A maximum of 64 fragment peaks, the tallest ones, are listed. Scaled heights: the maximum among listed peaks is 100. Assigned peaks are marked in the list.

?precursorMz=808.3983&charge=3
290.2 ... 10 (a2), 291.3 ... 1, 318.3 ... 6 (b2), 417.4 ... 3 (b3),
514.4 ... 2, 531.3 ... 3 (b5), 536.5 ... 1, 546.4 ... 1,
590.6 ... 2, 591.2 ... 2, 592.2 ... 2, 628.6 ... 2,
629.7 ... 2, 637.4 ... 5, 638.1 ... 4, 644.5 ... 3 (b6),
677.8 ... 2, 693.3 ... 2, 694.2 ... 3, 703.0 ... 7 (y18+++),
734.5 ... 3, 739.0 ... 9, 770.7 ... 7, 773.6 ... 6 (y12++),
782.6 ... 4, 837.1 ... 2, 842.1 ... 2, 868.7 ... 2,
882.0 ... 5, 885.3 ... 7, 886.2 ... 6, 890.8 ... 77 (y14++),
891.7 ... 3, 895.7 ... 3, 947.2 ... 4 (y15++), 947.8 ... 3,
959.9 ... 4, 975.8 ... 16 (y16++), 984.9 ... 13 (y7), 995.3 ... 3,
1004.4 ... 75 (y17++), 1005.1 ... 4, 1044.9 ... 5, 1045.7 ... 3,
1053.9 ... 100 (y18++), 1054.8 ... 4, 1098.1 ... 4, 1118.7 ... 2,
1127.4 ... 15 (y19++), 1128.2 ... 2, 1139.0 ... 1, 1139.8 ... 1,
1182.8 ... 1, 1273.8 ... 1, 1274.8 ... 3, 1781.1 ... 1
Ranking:
  (cam)-IFVGGIPHNC(cam)GETELREYFK, 0.80
  other, 0.20
Measured neutral mass: 2422.173 Da

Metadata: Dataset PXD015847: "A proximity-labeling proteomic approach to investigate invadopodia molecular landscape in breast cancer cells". The sample originates from Homo sapiens. Sample details: strain: MDA-MB-231; material: cells; extract: avidin pulldown of biotinylated proteins. The proteins were cleaved with trypsin. MS/MS acquired on LTQ Orbitrap Velos. Fragment tolerance: 0.5 m/z.